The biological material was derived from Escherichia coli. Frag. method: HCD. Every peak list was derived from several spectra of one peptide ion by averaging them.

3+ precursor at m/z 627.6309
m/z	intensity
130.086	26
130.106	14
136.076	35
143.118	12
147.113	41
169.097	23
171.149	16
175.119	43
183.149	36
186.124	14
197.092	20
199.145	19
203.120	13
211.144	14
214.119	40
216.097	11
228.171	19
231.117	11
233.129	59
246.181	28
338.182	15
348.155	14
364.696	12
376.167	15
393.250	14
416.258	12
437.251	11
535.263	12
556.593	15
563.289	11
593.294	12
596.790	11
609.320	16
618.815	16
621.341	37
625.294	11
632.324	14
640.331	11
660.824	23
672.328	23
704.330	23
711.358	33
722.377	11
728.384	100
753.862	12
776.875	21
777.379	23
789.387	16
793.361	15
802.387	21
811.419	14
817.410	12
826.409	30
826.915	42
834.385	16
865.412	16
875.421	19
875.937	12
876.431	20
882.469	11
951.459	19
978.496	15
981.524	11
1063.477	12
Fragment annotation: 728.38 y6, 175.12 y1, 214.12 b2, 136.08 imm Y, 711.36 y6-NH3, 704.33 y13^2, 672.33 y13-CH4SO^2, 802.39 y15-CH4SO^2, 876.43 y7 iso1, 197.09 b2-NH3, 875.42 y7, 834.39 y15^2, 338.18 y2, 556.59 y15^3, 811.42 y7-CH4SO, 348.16 PYS internal, 186.12 a2, 364.70 y6^2, 593.29 y11-CH4SO^2, 437.25 y3, 596.79 y10^2, 625.29 y11^2, 981.52 y9-CH4SO, 216.10 SAG internal
Proposed peptide: VNPYSAGM(ox)GLM(ox)PGHVYR, probability 0.99
Modifications: oxidation on M8 and oxidation on M11 | Elemental formula: C82H125N23O24S2 | Share of listed intensity explained: 41% | Cleavages seen: 9 of 16 | Protein's organism: Escherichia coli | Order taken from the database: V1-N2, P3-Y4, S5-A6, M8-L10, P12-H14